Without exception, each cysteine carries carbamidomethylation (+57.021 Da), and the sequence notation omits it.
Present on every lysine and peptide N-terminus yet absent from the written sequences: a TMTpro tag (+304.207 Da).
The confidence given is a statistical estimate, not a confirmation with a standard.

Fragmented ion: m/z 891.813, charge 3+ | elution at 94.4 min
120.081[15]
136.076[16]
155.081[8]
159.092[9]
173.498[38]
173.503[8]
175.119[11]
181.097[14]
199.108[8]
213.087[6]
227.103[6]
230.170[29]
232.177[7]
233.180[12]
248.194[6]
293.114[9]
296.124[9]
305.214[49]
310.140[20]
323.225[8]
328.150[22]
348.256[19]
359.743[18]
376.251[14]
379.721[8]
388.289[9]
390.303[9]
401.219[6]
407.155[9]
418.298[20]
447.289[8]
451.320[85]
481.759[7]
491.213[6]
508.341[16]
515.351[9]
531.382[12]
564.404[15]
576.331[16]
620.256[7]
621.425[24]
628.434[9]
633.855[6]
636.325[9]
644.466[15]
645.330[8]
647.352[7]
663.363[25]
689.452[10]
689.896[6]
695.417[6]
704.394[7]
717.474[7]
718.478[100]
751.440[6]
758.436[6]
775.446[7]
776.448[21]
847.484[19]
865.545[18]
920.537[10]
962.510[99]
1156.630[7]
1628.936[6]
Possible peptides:
- AAESLADPTEYENLFPGLK	confident
Modifications: only the fixed ones | Molecular formula: C109[13C]14H191N23[15N]4O38 | Calculated mass: 2672.4194 Da | Protein match: Coatomer subunit beta' (Copb2, O35142) | Precursor neutral mass: 2672.417 Da | Residues whose order the peaks leave open: P8-L14
Ion assignments: y4 at 718.478 | b7 at 962.510 | y1 at 451.320 | tag ion at 305.214 | b4 at 663.363 | y3 at 621.425 | int(PTE) at 328.150 | b5 at 776.448 | int(PTE-H2O) at 310.140 | b6 at 847.484 | a1 at 348.256 | y4++ at 359.743 | y5 at 865.545 | Imm-Y at 136.076 | b3 at 576.331 | y2 at 564.404 | Imm-F at 120.081 | int(PT-H2O) at 181.097 | b1 at 376.251 | int(EY) at 293.114 | int(YEN) at 407.155 | int(PT) at 199.108 | int(PG) at 155.081 | b2 at 447.289 | int(PTEYE) at 620.256 | b5-H2O at 758.436 | int(DP) at 213.087 | int(PTEY) at 491.213

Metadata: The material is from Rattus norvegicus. Experimental condition: material: whole brain. Cleavage enzyme: trypsin. Spectra were recorded on Orbitrap Fusion using HCD fragmentation.